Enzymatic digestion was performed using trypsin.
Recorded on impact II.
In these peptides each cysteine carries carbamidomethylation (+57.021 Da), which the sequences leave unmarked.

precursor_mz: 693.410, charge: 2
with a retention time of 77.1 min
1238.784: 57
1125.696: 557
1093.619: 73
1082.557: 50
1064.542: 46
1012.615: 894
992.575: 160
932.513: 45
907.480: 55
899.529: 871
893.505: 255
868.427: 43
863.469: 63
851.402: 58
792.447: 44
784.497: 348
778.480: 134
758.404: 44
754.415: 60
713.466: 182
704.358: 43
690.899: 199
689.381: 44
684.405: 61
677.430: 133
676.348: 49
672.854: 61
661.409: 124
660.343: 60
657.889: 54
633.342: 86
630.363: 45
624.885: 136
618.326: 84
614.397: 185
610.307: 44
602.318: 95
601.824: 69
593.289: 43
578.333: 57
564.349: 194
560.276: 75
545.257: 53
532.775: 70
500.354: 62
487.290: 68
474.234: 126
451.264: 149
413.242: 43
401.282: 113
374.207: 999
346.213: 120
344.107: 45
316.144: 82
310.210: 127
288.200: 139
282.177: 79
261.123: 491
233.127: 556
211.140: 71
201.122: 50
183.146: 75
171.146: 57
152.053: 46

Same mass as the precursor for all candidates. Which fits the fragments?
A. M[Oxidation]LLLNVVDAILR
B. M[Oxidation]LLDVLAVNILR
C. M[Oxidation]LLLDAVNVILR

M[Oxidation]LLLDAVNVILR (C). Matching b and y ions: 9 for A, 8 for B and 14 for C.

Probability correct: 0.99
Annotation: y2 = 288.200; y3 = 401.282; y4 = 500.354; y5 = 614.397; y6 = 713.466; y7 = 784.497; y8 = 899.529; y9 = 1012.615; y10 = 1125.696; y11 = 1238.784; b2 = 261.123; b3 = 374.207; b4 = 487.290; b5 = 602.318; b3-CH4SO = 310.210; b7-H2O = 754.415; a2 = 233.127; a3 = 346.213; precursor-CH4SO^2 = 661.409; precursor-H2O^2 = 684.405